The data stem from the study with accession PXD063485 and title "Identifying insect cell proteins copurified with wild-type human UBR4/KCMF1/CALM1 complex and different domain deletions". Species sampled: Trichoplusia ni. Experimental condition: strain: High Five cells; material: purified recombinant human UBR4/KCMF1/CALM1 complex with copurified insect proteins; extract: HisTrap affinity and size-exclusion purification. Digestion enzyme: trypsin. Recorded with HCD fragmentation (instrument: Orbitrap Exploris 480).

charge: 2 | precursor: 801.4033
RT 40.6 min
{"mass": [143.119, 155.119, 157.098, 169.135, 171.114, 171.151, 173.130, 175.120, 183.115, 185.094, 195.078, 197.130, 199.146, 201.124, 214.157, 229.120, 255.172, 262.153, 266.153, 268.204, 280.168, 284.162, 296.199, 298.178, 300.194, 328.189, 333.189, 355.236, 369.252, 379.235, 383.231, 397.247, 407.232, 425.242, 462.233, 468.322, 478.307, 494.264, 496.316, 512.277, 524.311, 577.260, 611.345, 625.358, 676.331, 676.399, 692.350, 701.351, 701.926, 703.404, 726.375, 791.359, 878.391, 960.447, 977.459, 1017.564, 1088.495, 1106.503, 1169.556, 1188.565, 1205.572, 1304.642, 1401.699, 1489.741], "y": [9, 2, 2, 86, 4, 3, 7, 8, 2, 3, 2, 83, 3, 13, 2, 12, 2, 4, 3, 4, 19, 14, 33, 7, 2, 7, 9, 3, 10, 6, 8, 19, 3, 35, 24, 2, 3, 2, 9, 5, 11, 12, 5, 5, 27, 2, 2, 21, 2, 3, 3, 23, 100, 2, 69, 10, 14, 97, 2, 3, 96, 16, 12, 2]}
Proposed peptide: LSPVVEVSDVDEASR, very strong, 99%
Modified residues: none; Chemical formula: C67H112N18O27; Calculated monoisotopic mass: 1600.7944 Da; Precursor error: -1.5 ppm; Explained intensity: 93%; Backbone bonds with an ion: 13 of 14; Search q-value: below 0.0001
Peaks accounted for: internal SP-CO (157.10); internal PV-CO (169.14); internal VV-CO (171.15); a2 (173.13); y1 (175.12); b2-H2O (183.12); internal SP (185.09); internal PV (197.13); internal VV (199.15); b2 (201.12); internal VE (229.12); y2 (262.15); internal SPV-H2O (266.15); b3-H2O (280.17); internal SPV (284.16); internal PVV (296.20); b3 (298.18); internal VVE (328.19); y3 (333.19); a4 (369.25); b4-H2O (379.24); internal SPVV (383.23); b4 (397.25); internal PVVE (425.24); y4 (462.23); a5 (468.32); b5-H2O (478.31); b5 (496.32); internal PVVEV (524.31); y5 (577.26); internal PVVEVS (611.35); b6 (625.36); y6 (676.33); y13-H2O++ (692.35); y13++ (701.35); y7 (791.36); y8 (878.39); y9 (977.46); y10-H2O (1088.50); y10 (1106.50); y11 (1205.57); y12 (1304.64); y13 (1401.70)